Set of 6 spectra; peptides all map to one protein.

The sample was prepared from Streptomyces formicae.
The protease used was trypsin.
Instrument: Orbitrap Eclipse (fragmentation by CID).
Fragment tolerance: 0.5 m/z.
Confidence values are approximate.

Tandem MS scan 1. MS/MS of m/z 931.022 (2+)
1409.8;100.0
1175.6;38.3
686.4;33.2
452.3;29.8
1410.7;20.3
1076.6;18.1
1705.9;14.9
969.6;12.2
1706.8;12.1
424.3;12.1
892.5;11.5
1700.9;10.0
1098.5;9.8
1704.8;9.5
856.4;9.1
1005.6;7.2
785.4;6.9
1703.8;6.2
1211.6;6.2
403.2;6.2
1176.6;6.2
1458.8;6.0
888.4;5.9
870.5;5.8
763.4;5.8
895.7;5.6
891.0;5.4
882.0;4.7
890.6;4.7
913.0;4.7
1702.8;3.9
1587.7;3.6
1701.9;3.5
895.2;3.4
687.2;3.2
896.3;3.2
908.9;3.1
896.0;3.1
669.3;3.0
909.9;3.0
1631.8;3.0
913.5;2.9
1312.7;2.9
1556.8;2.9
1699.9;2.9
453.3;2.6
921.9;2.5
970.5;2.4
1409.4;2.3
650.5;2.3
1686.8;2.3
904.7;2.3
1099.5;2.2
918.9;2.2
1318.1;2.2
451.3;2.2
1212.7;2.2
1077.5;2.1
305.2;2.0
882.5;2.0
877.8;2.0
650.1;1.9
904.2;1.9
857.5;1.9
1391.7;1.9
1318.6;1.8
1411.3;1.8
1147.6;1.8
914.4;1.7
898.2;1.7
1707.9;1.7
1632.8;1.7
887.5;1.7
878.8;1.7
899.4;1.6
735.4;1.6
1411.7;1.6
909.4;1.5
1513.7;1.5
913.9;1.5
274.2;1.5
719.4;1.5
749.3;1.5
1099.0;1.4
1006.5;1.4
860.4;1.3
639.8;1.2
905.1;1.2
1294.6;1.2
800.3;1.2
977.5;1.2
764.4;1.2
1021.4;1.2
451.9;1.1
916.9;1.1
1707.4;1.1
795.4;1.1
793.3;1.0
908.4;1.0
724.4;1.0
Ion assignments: 1409.8 y13, 1175.6 b8, 686.4 y6, 452.3 b1, 1410.7 y13 13C, 1076.6 b7, 969.6 y9, 424.3 a1, 892.5 b5, 1098.5 y10, 856.4 y8, 1005.6 b6, 785.4 y7, 1211.6 y11, 403.2 y3, 1176.6 b8 13C, 1458.8 b11, 763.4 b4, 1587.7 b12, 687.2 y6 13C, 669.3 y6-NH3, 1312.7 y12, 453.3 b1 13C, 970.5 y9 13C, 650.5 b3, 1686.8 b13, 1212.7 y11 13C, 1077.5 b7 13C, 857.5 y8 13C, 274.2 y2, 1006.5 b6 13C, 764.4 b4 13C
Rank 1: (+304.21)-FPTLELAVPADEVR, probability 0.99

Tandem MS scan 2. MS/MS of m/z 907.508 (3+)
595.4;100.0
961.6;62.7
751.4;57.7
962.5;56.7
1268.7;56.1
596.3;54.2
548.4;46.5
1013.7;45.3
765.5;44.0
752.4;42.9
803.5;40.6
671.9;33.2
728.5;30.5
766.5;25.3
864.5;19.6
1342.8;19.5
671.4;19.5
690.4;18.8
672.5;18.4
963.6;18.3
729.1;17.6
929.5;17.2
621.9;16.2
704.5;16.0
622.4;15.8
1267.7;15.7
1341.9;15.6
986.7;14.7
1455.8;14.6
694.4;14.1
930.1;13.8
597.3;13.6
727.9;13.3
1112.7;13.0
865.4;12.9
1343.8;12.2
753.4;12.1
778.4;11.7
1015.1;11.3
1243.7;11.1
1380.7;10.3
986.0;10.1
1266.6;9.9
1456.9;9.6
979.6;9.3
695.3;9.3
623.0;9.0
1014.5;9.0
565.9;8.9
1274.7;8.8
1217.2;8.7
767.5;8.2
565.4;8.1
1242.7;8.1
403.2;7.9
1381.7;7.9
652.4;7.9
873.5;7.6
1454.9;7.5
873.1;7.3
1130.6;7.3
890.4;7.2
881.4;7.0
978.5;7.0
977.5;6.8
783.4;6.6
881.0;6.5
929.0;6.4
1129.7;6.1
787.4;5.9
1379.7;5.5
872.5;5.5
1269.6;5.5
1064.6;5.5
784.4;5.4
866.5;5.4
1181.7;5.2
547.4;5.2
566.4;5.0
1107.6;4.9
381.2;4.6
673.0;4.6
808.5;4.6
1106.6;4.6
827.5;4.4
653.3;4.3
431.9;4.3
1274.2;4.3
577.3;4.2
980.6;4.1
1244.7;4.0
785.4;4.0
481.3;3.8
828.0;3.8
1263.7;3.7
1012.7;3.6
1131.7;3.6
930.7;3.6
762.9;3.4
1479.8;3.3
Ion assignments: 595.4 y5, 961.6 b6, 751.4 y7, 765.5 b4, 766.5 b4 13C, 864.5 y8, 690.4 y12(2+) or y19(3+), 1341.9 b10, 694.4 y6, 930.1 y17(2+), 727.9 b11(2+), 865.4 y8 13C, 1266.6 y11, 565.4 b8(2+), 1242.7 b9, 652.4 b3, 1454.9 b11, 977.5 y9, 1129.7 b8, 1379.7 y12, 1106.6 y10, 653.3 b3 13C, 577.3 y5-H2O
Rank 1: (+304.21)-EFALPVPALVIC(+57.02)ELLGVPHADR, probability 0.99

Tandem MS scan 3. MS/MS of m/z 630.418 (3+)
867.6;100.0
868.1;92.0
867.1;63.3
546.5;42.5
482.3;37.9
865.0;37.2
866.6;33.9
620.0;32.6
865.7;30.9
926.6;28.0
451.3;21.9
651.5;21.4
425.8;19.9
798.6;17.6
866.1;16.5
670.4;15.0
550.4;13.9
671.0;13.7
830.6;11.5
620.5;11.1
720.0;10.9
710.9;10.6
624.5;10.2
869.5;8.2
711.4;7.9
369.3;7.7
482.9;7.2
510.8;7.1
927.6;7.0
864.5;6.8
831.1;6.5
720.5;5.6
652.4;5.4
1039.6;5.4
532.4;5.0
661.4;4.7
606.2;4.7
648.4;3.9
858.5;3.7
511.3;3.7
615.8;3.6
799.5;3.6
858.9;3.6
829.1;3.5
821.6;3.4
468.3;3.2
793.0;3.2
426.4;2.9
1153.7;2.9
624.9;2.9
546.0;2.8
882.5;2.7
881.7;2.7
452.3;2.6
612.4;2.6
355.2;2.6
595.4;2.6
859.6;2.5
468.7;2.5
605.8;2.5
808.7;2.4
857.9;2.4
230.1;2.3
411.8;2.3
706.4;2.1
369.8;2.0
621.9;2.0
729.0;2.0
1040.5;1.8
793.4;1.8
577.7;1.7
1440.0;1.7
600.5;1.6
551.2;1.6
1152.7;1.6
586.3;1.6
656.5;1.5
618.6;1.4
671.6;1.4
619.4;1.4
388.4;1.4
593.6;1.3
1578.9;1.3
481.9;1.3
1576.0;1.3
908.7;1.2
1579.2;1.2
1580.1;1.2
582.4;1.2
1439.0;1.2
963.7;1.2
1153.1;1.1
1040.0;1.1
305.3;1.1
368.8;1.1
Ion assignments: 546.5 b5(2+), 482.3 b3(2+), 620.0 b6(2+), 926.6 y6, 451.3 y1, 651.5 y3, 425.8 b2(2+), 798.6 y4, 670.4 b7(2+), 550.4 y2, 720.0 b8(2+), 710.9 b8-H2O(2+), 624.5 prec-H2O(3+), 869.5 y5, 369.3 b1(2+), 510.8 b4(2+), 927.6 y6 13C, 652.4 y3 13C, 1039.6 y7, 532.4 y2-H2O, 661.4 b7-H2O(2+), 799.5 y4 13C, 452.3 y1 13C, 1439.0 b8
Rank 1: (+304.21)-K(+304.21)LIGAFTVK(+304.21), probability 0.99

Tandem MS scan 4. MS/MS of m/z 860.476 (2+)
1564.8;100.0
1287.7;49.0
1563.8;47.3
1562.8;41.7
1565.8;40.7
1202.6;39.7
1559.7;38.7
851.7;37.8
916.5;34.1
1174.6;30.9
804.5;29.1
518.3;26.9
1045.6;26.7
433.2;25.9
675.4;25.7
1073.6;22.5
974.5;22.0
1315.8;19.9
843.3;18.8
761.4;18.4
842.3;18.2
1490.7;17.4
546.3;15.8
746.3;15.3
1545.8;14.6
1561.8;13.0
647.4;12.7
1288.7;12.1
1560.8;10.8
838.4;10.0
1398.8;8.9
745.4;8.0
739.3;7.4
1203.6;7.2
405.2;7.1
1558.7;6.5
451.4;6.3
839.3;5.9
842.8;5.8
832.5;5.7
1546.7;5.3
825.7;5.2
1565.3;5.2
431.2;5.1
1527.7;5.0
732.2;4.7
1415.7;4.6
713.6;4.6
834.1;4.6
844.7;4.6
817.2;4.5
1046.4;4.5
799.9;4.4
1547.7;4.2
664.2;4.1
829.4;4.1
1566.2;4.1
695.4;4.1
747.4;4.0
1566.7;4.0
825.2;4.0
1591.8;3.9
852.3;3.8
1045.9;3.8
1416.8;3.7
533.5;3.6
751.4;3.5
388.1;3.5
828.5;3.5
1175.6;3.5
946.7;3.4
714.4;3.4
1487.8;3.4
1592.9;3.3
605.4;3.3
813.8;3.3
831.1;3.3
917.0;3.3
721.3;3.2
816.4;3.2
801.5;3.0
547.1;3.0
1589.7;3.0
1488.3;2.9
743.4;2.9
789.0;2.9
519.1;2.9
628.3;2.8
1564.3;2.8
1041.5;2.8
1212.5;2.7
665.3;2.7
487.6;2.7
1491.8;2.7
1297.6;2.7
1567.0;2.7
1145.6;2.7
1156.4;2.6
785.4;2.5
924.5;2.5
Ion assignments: 1287.7 y11, 1202.6 b8, 851.7 prec-H2O(2+), 916.5 y8, 1174.6 y10, 804.5 b4, 518.3 y4, 1045.6 y9, 433.2 b1, 675.4 b3, 1073.6 b7, 974.5 b6, 1315.8 b9, 843.3 b5-H2O, 842.3 y7-NH3, 546.3 b2, 746.3 y6, 1545.8 b11, 647.4 a3 or y5, 1288.7 y11 13C, 1398.8 b10-H2O, 1203.6 b8 13C, 1546.7 b11 13C, 1527.7 b11-H2O, 747.4 y6 13C, 1416.8 b10, 1175.6 y10 13C, 547.1 b2 13C, 519.1 y4 13C
Rank 1: (+304.21)-QLEEGIVEITER, probability 0.99

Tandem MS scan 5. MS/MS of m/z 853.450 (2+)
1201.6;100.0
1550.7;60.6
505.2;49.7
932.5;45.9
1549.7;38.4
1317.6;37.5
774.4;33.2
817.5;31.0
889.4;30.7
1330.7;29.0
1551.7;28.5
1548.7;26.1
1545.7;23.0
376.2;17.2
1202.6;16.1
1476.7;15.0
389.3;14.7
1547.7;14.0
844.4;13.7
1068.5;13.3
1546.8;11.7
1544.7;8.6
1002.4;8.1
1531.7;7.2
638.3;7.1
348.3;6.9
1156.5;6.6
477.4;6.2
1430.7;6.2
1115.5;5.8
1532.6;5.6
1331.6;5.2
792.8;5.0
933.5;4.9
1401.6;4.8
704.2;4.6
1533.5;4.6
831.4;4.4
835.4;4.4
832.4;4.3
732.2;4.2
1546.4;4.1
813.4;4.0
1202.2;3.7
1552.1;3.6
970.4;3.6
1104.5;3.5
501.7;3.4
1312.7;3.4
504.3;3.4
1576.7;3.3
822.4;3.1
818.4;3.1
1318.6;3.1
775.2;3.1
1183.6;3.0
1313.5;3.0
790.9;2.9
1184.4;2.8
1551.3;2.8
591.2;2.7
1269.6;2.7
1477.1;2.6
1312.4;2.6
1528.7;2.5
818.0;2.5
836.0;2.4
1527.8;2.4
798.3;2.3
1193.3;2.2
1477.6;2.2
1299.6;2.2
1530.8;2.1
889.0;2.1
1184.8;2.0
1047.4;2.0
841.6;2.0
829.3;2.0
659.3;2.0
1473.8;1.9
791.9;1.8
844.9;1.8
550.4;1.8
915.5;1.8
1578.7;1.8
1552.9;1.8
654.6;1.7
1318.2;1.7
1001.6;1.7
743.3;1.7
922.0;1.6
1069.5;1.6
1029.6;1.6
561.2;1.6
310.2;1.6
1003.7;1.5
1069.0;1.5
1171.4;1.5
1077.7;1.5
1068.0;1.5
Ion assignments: 1201.6 y11, 505.2 b2, 932.5 y8, 1317.6 b10, 774.4 b5, 817.5 y7, 889.4 b6, 1330.7 y12, 376.2 b1, 389.3 y3, 844.4 prec-H2O(2+), 1002.4 b7, 1531.7 b12, 348.3 a1, 477.4 a2, 1430.7 b11, 1115.5 b8, 1532.6 b12 13C, 1331.6 y12 13C, 933.5 y8 13C, 1104.5 y10, 504.3 y4, 1183.6 y11-H2O, 1184.4 y11-H2O 13C, 591.2 y5, 1299.6 b10-H2O, 659.3 b4
Rank 1: (+304.21)-AEPGDDILSDLTR, probability 0.99

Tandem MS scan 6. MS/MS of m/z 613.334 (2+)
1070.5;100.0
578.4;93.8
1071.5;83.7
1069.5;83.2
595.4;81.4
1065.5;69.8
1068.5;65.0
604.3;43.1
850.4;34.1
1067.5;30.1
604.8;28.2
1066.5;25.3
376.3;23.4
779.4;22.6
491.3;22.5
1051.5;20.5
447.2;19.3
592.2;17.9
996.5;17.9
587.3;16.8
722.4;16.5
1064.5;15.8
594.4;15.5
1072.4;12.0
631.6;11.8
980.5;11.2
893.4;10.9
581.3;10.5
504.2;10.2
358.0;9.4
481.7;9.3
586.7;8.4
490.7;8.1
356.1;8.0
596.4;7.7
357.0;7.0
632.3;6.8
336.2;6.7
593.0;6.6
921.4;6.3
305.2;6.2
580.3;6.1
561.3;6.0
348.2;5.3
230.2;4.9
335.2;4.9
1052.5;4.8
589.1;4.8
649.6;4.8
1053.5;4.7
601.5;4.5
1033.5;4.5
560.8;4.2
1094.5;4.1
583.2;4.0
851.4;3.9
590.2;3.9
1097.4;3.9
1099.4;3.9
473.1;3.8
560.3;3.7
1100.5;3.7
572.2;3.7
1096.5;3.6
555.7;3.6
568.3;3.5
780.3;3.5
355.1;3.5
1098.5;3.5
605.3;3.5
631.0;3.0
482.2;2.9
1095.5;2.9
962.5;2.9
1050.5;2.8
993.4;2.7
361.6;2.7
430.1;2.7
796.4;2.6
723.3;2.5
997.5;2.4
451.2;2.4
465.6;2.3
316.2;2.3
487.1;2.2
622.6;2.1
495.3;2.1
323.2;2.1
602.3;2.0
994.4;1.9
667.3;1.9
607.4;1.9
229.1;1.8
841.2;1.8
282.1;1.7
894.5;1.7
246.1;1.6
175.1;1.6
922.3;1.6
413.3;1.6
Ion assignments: 604.3 prec-H2O(2+), 850.4 y8, 376.3 b1, 779.4 y7, 1051.5 b8, 447.2 y4 or b2, 722.4 b4, 594.4 b3, 980.5 b7, 893.4 b6, 504.2 y5, 632.3 y6, 348.2 a1, 1052.5 b8 13C, 1033.5 b8-H2O, 851.4 y8 13C, 780.3 y7 13C, 962.5 b7-H2O, 430.1 y4-NH3, 723.3 b4 13C, 316.2 y3-NH3, 229.1 y2-NH3, 894.5 b6 13C, 246.1 y2, 175.1 y1
Rank 1: (+304.21)-AAFQGNSAR, probability 0.99

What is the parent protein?
Putative cytochrome P450 hydroxylase (KY5_3091c, A0A291Q8T4).

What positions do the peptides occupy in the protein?
KLIGAFTVK (111-119), QLEEGIVEITER (123-134), EFALPVPALVICELLGVPHADR (151-172), AAFQGNSAR (173-181), AEPGDDILSDLTR (212-224), FPTLELAVPADEVR (374-387).

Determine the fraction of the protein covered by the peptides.
Coverage = 79/410 residues = 19%.